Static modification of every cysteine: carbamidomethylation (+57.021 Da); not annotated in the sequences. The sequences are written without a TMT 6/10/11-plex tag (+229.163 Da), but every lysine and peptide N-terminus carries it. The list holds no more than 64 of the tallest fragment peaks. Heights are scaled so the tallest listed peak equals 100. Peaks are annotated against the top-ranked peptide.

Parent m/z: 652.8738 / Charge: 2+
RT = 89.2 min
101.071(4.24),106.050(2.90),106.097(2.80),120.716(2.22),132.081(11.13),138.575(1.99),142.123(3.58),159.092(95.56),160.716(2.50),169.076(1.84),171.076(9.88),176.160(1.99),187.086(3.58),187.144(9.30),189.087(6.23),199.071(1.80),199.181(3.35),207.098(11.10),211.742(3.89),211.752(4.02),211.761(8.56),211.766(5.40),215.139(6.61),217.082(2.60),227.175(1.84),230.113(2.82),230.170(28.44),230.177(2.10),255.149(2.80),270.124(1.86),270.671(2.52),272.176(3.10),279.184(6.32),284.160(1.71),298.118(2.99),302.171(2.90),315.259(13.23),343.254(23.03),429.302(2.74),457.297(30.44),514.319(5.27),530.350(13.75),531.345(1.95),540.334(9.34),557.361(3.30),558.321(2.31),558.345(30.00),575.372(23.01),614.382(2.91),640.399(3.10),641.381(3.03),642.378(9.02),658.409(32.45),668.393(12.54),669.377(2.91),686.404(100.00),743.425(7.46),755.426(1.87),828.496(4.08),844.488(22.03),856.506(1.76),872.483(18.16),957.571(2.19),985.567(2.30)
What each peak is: {"106.05": "y1 +S", "207.10": "y2 +T", "343.25": "b1 +I", "457.30": "b2 +N", "558.35": "b3 +T", "686.40": "b4 +Q", "872.48": "b5 +W", "985.57": "b6 +L", "189.09": "y2-H2O", "302.17": "y3-H2O", "540.33": "b3-H2O", "668.39": "b4-H2O", "669.38": "b4-NH3", "315.26": "a1", "429.30": "a2", "530.35": "a3", "658.41": "a4", "844.49": "a5", "957.57": "a6", "187.14": "internal LT-CO", "199.18": "internal LL-CO", "215.14": "internal LT", "227.18": "internal LL", "230.11": "internal TQ", "101.07": "Q immonium", "159.09": "W immonium", "230.17": "intact tag"}
Proposed peptide: INTQWLLTS
Match confidence: 99%
Formula: C57[13C]4H98N13[15N]O17 | Theoretical neutral mass: 1303.7339 Da | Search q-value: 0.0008 | Protein's organism: Streptomyces avidinii | Measured neutral mass: 1303.733 Da

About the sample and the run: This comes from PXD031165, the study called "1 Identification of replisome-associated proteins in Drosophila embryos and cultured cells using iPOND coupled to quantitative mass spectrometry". The origin of the sample is Drosophila melanogaster. Recorded for this sample: material: whole embryos; time: 3-5 h after egg laying (post-MZT); extract: iPOND streptavidin pull-down of EdU-labelled nascent chromatin; multiplexed conditions: EdU pulse and thymidine chase replicates. Peptides were produced with trypsin as the protease. Fragmentation method: HCD.